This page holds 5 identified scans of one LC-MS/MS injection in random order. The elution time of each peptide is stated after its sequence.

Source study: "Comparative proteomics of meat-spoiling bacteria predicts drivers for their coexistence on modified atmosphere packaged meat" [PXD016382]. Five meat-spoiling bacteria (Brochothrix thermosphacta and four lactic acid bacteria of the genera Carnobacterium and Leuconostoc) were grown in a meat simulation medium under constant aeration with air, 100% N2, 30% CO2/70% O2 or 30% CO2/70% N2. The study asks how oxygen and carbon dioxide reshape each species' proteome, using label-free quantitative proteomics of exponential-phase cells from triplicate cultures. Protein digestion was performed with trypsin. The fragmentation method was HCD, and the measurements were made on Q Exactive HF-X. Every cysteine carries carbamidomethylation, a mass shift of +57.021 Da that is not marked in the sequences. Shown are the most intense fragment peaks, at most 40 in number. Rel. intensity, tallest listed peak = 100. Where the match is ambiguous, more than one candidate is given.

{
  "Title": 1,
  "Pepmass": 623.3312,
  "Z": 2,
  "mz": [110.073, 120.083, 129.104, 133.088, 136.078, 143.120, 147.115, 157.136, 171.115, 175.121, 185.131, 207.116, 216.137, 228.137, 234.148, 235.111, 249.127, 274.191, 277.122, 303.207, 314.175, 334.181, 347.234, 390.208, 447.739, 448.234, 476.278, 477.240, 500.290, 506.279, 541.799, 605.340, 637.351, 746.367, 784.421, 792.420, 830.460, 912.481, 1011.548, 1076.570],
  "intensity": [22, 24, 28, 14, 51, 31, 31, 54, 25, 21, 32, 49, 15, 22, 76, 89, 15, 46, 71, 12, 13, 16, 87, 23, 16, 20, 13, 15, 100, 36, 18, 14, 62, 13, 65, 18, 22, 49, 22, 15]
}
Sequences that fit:
  YAVQFHPEVR [99%]
What each peak is: y1 at 175.121, y2 at 274.191, y4 at 500.290, y5 at 637.351, y6 at 784.421, y7 at 912.481, y8 at 1011.548, y8++ at 506.279, y9++ at 541.799, b2 at 235.111, b3 at 334.181, b6 at 746.367, y7-H2O++ at 447.739, y7-NH3++ at 448.234, a2 at 207.116, int AV-CO at 143.120, int AV at 171.115, int VQ at 228.137, immonium H at 110.073, immonium F at 120.083, immonium Y at 136.078
tR = 42.6 min

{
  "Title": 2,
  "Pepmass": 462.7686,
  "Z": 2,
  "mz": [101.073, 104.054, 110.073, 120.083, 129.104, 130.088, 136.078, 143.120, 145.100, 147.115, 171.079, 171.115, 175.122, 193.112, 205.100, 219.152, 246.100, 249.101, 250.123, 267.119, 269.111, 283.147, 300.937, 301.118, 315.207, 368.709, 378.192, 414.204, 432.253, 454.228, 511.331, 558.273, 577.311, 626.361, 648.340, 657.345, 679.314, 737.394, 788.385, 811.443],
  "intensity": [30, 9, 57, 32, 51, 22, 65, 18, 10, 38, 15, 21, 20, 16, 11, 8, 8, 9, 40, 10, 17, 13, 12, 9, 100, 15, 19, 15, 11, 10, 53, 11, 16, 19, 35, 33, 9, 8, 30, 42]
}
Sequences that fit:
  LGQDPVPAK [99%]
What each peak is: y1 at 147.115, y3 at 315.207, y5 at 511.331, y6 at 626.361, y8 at 811.443, b2 at 171.115, b4 at 414.204, y1-H2O at 129.104, y1-NH3 at 130.088, y7-NH3 at 737.394, y7-H2O++ at 368.709, a2 at 143.120, int GQD at 301.118, immonium Q at 101.073
tR = 29.4 min

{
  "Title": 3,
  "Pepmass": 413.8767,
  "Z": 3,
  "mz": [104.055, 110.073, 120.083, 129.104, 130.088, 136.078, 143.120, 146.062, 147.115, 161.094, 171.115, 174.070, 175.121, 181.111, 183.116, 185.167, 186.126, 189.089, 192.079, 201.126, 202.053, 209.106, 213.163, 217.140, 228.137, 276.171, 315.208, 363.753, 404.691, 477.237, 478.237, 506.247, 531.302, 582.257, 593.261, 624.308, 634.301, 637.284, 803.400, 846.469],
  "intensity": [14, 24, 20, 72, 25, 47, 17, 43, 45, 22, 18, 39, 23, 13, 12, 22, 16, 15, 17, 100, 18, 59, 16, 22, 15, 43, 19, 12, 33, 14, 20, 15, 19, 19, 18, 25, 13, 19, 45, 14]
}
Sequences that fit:
  DIAHPIN(+0.98)SDTR [99%]
What each peak is: y1 at 175.121, y2 at 276.171, y4 at 478.237, y5 at 593.261, y7 at 803.400, a2 at 201.126, immonium H at 110.073
tR = 31.3 min

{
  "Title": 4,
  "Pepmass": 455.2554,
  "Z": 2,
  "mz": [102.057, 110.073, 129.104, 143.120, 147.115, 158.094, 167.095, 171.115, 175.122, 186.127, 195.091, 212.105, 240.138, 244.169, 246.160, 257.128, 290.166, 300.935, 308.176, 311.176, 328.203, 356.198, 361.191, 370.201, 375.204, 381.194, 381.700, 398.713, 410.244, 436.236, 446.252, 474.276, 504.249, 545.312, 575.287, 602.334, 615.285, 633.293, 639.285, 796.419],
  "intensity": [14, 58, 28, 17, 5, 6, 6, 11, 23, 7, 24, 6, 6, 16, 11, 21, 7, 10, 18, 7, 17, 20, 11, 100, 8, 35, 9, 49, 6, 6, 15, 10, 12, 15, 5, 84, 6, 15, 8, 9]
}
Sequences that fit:
  IGHGALGER [99%]
What each peak is: y1 at 175.122, y3 at 361.191, y4 at 474.276, y5 at 545.312, y6 at 602.334, y7++ at 370.201, y8 at 796.419, y8++ at 398.713, b2 at 171.115, b3 at 308.176, b5 at 436.236, y1-NH3 at 158.094, b3-H2O at 290.166, a2 at 143.120, p-H2O++ at 446.252, int GH-CO at 167.095, int GH at 195.091, immonium E at 102.057, immonium H at 110.073
tR = 27.6 min

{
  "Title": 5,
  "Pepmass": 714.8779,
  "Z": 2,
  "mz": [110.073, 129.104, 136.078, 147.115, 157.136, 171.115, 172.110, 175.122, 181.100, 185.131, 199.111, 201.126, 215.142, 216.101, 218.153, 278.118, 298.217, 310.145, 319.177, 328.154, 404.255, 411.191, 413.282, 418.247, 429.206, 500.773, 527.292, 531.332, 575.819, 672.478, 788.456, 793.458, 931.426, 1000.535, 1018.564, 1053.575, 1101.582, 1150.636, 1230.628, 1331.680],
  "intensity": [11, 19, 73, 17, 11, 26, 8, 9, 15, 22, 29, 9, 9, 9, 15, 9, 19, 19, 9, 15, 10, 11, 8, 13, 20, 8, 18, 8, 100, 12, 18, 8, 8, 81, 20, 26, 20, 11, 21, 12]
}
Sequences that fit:
  PTETPDAWIVSGR [90%]
What each peak is: y1 at 175.122, y3 at 319.177, y4 at 418.247, y5 at 531.332, y7 at 788.456, y9 at 1000.535, y9++ at 500.773, y10 at 1101.582, y11 at 1230.628, y12 at 1331.680, b2 at 199.111, b3 at 328.154, b4 at 429.206, b2-H2O at 181.100, b3-H2O at 310.145, b4-H2O at 411.191, a2 at 171.115
tR = 50.2 min